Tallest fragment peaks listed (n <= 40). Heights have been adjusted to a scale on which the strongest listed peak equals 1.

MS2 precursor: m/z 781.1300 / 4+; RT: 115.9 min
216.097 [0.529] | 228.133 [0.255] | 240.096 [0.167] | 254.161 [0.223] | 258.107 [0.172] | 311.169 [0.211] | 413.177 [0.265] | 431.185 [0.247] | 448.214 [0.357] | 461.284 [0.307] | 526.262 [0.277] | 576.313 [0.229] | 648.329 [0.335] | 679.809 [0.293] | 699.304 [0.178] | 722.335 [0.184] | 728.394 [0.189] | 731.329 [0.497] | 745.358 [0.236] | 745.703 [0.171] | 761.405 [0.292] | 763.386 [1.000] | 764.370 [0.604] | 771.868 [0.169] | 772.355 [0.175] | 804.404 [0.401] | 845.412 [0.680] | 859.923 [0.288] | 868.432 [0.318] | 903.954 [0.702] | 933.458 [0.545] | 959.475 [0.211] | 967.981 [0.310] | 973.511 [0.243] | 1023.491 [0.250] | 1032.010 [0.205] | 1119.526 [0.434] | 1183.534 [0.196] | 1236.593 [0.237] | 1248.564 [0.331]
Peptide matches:
* NTNTINNGTQQQAQSMTTTIKPGDDWKK picked at isotope +1 (prob. 90%)
Modified residues: none; Theoretical neutral mass: 3119.4942 Da; Bonds covered: 12 of 27; Protein: Probable ATP-dependent RNA helicase DDX6 (DDX6, P26196); Organism: Homo sapiens; Order not shown by the fragments: N1-T2, N3-T4, I5-N7, G8-Q10, S15-I20, P22-D24, W26-K28
Annotation:
216.097 [0.529] "b(2)" | 228.133 [0.255] "internal IN" | 240.096 [0.167] "none" | 254.161 [0.223] "none" | 258.107 [0.172] "none" | 311.169 [0.211] "none" | 413.177 [0.265] "b(4)-H2O" | 431.185 [0.247] "b(4)" | 448.214 [0.357] "none" | 461.284 [0.307] "y(3)" | 526.262 [0.277] "b(5)-H2O" | 576.313 [0.229] "y(4)" | 648.329 [0.335] "none" | 679.809 [0.293] "none" | 699.304 [0.178] "internal PGDDWK" | 722.335 [0.184] "none" | 728.394 [0.189] "none" | 731.329 [0.497] "y(6)-NH3" | 745.358 [0.236] "none" | 745.703 [0.171] "none" | 761.405 [0.292] "none" | 763.386 [1.000] "none" | 764.370 [0.604] "none" | 771.868 [0.169] "none" | 772.355 [0.175] "b(7)" | 804.404 [0.401] "y(14)(2+)" | 845.412 [0.680] "y(7)" | 859.923 [0.288] "y(15)-NH3(2+)" | 868.432 [0.318] "y(15)(2+)" | 903.954 [0.702] "y(16)(2+)" | 933.458 [0.545] "none" | 959.475 [0.211] "y(17)-NH3(2+)" | 967.981 [0.310] "y(17)(2+)" | 973.511 [0.243] "y(8)" | 1023.491 [0.250] "y(18)-NH3(2+)" | 1032.010 [0.205] "y(18)(2+)" | 1119.526 [0.434] "none" | 1183.534 [0.196] "none" | 1236.593 [0.237] "none" | 1248.564 [0.331] "none"

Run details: Species: Homo sapiens. Experimental condition: material: glioblastoma cell line cells. Which fragmentation method? HCD.